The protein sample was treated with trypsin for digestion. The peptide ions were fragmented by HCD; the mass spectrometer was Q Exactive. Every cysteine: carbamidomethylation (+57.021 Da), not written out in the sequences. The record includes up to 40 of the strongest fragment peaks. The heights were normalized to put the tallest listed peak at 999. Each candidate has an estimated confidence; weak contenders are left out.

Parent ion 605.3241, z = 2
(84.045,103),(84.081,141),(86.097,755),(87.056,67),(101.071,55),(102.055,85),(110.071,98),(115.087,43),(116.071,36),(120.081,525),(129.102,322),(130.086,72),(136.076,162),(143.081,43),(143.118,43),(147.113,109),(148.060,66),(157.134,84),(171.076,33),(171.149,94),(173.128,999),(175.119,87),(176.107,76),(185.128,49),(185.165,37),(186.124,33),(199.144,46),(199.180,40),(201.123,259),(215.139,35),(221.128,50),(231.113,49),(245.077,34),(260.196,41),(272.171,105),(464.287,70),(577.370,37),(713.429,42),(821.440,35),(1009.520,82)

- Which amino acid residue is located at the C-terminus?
  That is lysine (K).

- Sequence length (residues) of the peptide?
  11 residues in total.

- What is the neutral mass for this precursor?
  Computed: 1208.634 Da. Method: (m/z − 1.00728) × 2.

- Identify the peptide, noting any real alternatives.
  1. SLSTDEIGFLK, 0.99

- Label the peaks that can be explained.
  imm(E-H2O) 84.045, imm(K-NH3) 84.081, imm(L/I) 86.097, imm(E) 102.055, imm(F) 120.081, y1-H2O 129.102, y1-NH3 130.086, y1 147.113, a2 173.128, b2 201.123, int. DE 245.077, y2 260.196, y4 464.287, y5 577.370, y7 821.440, y9 1009.520